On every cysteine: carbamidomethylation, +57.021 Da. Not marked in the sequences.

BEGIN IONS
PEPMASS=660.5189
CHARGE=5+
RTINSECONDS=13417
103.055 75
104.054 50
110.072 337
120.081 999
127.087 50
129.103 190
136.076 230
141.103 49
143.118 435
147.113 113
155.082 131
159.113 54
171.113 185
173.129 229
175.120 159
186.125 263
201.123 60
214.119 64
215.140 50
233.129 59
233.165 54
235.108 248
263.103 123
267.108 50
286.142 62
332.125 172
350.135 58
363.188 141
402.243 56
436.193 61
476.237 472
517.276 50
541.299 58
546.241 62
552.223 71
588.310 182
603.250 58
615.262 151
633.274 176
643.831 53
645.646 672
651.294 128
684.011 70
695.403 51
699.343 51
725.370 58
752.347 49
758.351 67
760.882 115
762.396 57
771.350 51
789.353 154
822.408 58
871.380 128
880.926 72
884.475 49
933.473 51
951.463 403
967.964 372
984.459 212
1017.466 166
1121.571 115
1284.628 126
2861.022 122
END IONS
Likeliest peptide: PYGPMSVGLDFSLPGMEHVYGIPEHADNLR (confidence 0.90)
Mods: none
Molecular formula: C148H220N38O44S2
Precursor mass error: -0.2 ppm
Matched intensity: 77%
Order taken from the database: P1-M5, V7-G8, L9-D10, F11-L13, P14-E17, H18-V19, G21-I22, P23-E24, N28-L29
Identified fragments: 175.120 y1; 402.243 y3; 517.276 y4; 588.310 y5; 725.370 y6; 363.188 y6(2+); 951.463 y8; 476.237 y8(2+); 1121.571 y10; 1284.628 y11; 760.882 y13(2+); 967.964 y17(2+); 645.646 y17(3+); 546.241 b5; 633.274 b6; 789.353 b8; 1017.466 b10; 286.142 y5-17(2+); 615.262 b6-18; 771.350 b8-18; 233.129 a2; 127.087 internal GP-28; 143.118 internal GL-28; 155.082 internal GP; 171.113 internal GL; 173.129 internal SL-28; 201.123 internal SL; 235.108 internal FS; 263.103 internal DF; 267.108 internal EH; 332.125 internal DFS-18; 350.135 internal DFS; 552.223 internal PGMEH; 651.294 internal PGMEHV; 104.054 immonium M; 110.072 immonium H; 120.081 immonium F; 136.076 immonium Y

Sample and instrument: The sample was sourced from Homo sapiens. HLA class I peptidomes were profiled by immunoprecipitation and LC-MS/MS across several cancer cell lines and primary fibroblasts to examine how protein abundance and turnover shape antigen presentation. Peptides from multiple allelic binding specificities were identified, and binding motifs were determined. Experimental condition: material: cells; extract: HLA class I bound peptides (immunoprecipitation); fraction: SCX fraction 3. Fragmentation by HCD.